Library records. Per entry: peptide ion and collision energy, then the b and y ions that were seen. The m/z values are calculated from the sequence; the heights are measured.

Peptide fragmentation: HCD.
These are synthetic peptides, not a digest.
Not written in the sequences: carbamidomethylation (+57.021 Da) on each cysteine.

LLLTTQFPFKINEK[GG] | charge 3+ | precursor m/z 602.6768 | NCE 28
227.175 100 b(2)
261.156 30 y(1)
340.259 10 b(3)
390.198 10 y(2)
441.307 4 b(4)
495.274 13 y(7) 2+
504.241 14 y(3)
568.809 9 y(8) 2+
617.325 7 y(4)
632.838 8 y(9) 2+
670.413 3 b(6)
683.362 24 y(10) 2+
733.886 65 y(11) 2+
745.420 7 y(5)
790.428 100 y(12) 2+
817.482 2 b(7)
846.970 17 y(13) 2+
892.489 6 y(6)
989.541 100 y(7)
1136.610 29 y(8)
1189.698 1 b(10)
1264.668 3 y(9)
1365.716 3 y(10)

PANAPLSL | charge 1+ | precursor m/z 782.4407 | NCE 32
169.097 19 b(2)
219.134 12 y(2)
283.140 100 b(3)
332.218 6 y(3)
354.177 78 b(4)
429.271 81 y(4)
451.230 18 b(5)
500.308 15 y(5)
564.314 10 b(6)
651.346 11 b(7)

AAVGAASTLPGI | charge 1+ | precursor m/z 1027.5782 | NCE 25
286.176 64 y(3)
299.171 7 b(4)
370.208 24 b(5)
399.260 29 y(4)
441.246 67 b(6)
528.278 29 b(7)
587.340 7 y(6)
629.325 45 b(8)
742.409 100 b(9)
786.436 5 y(9)
885.504 5 y(10)